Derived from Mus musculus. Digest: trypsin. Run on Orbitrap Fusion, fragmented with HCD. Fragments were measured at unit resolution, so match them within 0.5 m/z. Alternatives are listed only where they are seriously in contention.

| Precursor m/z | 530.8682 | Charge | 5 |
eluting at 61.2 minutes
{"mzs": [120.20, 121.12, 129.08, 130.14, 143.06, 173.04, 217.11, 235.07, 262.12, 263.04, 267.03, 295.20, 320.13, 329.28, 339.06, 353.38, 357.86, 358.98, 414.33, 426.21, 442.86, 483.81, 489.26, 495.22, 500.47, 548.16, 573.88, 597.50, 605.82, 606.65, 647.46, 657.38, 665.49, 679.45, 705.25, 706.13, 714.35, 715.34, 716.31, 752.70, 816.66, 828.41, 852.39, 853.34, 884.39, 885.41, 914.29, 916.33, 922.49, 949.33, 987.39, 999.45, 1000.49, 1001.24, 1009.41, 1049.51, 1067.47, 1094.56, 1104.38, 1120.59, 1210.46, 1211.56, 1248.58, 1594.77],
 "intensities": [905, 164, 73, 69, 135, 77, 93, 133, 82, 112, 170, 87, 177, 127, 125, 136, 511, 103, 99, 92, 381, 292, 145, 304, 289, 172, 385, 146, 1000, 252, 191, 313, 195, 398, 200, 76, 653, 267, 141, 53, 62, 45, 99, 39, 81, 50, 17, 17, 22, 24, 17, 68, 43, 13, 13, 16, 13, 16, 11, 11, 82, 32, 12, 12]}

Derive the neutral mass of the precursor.
Computed: 2649.305 Da. Method: (m/z − 1.00728) × 5.

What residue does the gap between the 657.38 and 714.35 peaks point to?
That is a gap of 56.97, so it matches glycine (G) (residue mass 57.02).

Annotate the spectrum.
120.20	Imm-F
129.08	y1-H2O
329.28	y6++
353.38	b6++
357.86	y7++
414.33	y8++
442.86	y9++
483.81	b8++
489.26	y4
495.22	b4
500.47	y10++
548.16	b9++
573.88	y11++
605.82	b10++
647.46	y12++
657.38	y6
665.49	b17+++
679.45	b11++
705.25	b6
706.13	b6 isotope
714.35	y7
715.34	y7 isotope
752.70	b12++
852.39	b7
853.34	b7 isotope
884.39	y9
885.41	y9 isotope
949.33	b8-NH3
999.45	y10
1000.49	y10 isotope
1210.46	b10
1211.56	b10 isotope

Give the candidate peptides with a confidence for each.
- NSRHPIFNEDFFFDGLGPASVRK - almost certain

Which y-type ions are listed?
y4, y6, y7, y8, y9, y10, y11 and y12.

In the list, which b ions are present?
b4, b6, b7, b8, b9, b10, b11, b12 and b17.

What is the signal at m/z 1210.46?
That's b10 at m/z 1210.46, in other words the first 10 residues (NSRHPIFNED), charge 1+.

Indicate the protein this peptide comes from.
C2 calcium-dependent domain-containing protein 4C (C2cd4c, Q5HZI2), residues 363 to 385.